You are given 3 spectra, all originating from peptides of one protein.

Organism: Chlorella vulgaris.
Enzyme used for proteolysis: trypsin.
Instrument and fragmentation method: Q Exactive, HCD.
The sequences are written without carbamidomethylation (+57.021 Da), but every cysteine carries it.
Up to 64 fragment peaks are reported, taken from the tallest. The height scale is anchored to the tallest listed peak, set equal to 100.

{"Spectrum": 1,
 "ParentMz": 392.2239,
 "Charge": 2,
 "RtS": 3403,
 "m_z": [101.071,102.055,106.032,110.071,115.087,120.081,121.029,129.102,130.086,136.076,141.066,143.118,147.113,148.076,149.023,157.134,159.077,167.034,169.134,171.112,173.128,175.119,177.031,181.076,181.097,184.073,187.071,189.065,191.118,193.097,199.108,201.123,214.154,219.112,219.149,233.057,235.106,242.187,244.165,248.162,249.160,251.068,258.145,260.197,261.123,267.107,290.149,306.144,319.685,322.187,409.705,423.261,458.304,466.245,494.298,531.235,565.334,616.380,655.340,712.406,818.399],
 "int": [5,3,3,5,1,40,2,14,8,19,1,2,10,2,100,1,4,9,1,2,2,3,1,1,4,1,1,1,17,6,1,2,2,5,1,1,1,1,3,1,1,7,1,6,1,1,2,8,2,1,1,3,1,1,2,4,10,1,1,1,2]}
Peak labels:
147.11: y1
260.20: y2
423.26: y3
494.30: y4
565.33: y5
712.41: y6
219.11: b2
290.15: b3
129.10: y1-H2O
130.09: y1-NH3
242.19: y2-H2O
191.12: a2
306.14: internal AAY
120.08: immonium F
136.08: immonium Y
Assignment: AFAAYLK
ID confidence: 99%
Alternative assignments: n/a

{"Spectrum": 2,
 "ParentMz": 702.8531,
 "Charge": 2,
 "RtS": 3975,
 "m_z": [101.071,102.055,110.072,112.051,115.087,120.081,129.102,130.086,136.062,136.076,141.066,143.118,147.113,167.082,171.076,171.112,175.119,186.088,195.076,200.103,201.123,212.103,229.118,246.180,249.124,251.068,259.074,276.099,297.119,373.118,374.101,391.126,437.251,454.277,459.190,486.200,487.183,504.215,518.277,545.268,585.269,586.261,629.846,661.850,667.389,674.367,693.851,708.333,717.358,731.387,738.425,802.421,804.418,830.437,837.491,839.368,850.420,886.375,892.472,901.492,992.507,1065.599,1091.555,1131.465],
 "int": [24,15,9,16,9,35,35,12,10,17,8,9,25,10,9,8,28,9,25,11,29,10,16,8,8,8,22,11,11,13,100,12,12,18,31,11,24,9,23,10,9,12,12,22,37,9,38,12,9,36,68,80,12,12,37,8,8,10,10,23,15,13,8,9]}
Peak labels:
175.12: y1
518.28: y4
674.37: y6
731.39: y7
802.42: y8
901.49: y9
276.10: b2
391.13: b3
504.22: b4
454.28: y4-CH4SO
667.39: y7-CH4SO
738.43: y8-CH4SO
837.49: y9-CH4SO
1065.60: y11-CH4SO
212.10: b2-CH4SO
259.07: b2-NH3
373.12: b3-H2O
374.10: b3-NH3
486.20: b4-H2O
487.18: b4-NH3
585.27: b5-H2O
586.26: b5-NH3
101.07: a1
693.85: prec-H2O++
186.09: internal AGG
Assignment: QM[Oxidation]DLVAGGVPM[Oxidation]VR
ID confidence: 99%
Alternative assignments: n/a

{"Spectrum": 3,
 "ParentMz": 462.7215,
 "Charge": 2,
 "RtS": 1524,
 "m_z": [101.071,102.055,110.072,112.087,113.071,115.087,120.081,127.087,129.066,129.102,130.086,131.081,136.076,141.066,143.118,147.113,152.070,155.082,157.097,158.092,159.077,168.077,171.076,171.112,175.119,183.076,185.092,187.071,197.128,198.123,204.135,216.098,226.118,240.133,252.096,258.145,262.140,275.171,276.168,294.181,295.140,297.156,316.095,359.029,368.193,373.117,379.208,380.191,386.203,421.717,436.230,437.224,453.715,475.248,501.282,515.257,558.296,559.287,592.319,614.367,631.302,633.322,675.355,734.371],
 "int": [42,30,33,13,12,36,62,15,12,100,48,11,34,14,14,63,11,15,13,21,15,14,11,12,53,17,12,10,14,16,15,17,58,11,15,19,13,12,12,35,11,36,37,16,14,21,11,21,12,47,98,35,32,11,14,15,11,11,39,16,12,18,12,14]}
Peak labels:
175.12: y1
379.21: y3
436.23: y4
592.32: y6
675.36: y7-CH4SO
168.08: b2-H2O
316.10: b3-NH3
373.12: b4-NH3
101.07: a1
158.09: a2
453.72: prec-H2O++
112.09: immonium R-NH3
120.08: immonium F
Assignment: QGM[Oxidation]GVGGFR
ID confidence: 99%
Alternative assignments: n/a

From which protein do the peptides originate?
40S ribosomal protein S19 (D9Q98_001270, A0A9D4TZS8).

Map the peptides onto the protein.
AFAAYLK (20-26), QGMGVGGFR (71-79), QMDLVAGGVPMVR (137-149).

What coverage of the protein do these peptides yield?
Of 154 residues, they cover 29 (19%).